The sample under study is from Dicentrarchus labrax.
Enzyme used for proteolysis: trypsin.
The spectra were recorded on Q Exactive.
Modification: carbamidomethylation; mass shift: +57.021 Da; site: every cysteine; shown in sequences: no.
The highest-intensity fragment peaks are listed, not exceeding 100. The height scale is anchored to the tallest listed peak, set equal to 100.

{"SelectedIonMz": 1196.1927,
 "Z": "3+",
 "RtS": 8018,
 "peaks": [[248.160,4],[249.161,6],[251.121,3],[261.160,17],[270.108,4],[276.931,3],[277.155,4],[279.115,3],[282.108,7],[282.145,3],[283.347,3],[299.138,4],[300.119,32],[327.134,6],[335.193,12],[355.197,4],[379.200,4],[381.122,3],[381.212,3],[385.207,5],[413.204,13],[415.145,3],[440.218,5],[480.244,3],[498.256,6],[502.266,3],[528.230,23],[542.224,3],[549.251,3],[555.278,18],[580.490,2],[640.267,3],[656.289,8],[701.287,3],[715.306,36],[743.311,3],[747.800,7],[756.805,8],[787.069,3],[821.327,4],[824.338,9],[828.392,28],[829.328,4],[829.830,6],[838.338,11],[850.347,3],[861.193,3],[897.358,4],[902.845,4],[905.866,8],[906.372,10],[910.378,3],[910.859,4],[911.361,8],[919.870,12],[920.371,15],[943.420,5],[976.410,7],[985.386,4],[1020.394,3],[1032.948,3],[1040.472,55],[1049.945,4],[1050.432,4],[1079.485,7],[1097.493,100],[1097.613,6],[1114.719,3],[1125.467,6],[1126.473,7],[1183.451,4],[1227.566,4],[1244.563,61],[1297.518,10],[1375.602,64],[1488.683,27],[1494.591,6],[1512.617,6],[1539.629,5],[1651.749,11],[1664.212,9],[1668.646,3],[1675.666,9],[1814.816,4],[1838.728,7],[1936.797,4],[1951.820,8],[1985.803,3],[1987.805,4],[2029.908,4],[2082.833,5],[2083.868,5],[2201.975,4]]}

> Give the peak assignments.
y10 1097.493 | y12 1375.602 | y11 1244.563 | y9 1040.472 | y6 715.306 | int. PSD 300.119 | y7 828.392 | y13 1488.683 | int. PSDLD 528.230 | y5 555.278 | b2 261.160 | int. PSDL 413.204 | y3 335.193 | y14 1651.749 | int. PSDLDQ 656.289 | int. PSD-H2O 282.108 | y10-H2O 1079.485 | int. YI-CO 249.161 | y4 498.256 | int. YY 327.134 | int. YYI 440.218 | y8 943.420 | int. YI 277.155 | int. GPD 270.108 | int. YY-CO 299.138 | b18^2 1049.945 | y2 248.160 | y15 1814.816 | y17 2029.908 | int. CGY 381.122 | y10^2 549.251 | int. MF 279.115 | y4-H2O 480.244 | int. MF-CO 251.121 | int. SQYY 542.224

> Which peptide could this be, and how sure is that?
IFPSDLDQSNMHGDSQYYIMFGPDICGYSTK
P(correct): 0.99

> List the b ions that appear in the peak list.
b2 and b18.

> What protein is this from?
Calreticulin (CALR, M9QRZ6), residues 113 to 143.